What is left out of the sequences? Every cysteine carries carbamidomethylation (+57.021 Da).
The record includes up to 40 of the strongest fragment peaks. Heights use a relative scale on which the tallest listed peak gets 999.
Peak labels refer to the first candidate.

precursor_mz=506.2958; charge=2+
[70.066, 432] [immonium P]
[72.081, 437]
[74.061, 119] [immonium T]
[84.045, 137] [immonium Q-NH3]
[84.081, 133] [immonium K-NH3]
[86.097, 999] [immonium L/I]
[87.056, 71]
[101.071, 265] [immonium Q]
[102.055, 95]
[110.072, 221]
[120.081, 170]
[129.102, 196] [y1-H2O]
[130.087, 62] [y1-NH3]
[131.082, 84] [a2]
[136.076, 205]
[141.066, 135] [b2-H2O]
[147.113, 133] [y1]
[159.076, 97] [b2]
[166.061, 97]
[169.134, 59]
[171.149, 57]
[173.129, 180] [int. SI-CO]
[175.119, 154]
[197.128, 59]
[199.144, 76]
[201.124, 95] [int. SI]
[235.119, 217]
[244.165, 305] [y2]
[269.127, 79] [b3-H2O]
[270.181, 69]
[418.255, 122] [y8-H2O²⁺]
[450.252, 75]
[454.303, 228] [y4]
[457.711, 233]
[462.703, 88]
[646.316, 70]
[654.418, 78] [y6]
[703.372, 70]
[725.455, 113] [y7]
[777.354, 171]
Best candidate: GTQASIPLPK
Confidence: 0.99
Also possible: none in contention
Elemental formula: C45H78N12O14
Precursor mass error: +1.0 ppm
Intensity explained: 60%
Bond coverage: 6 of 9
From protein: Dynein intermediate chain (GL50803_0033218, A8BM39)
Location: 130-139
Taxon: Giardia intestinalis
Residues whose order the peaks leave open: G1-T2, S5-I6, P7-L8

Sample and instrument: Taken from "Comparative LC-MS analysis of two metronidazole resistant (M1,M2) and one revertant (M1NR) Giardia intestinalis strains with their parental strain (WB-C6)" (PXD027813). This sample is of Giardia lamblia ATCC 50803 origin. The protein sample was treated with trypsin for digestion. The fragmentation method was HCD, and the measurements were made on Q Exactive Plus.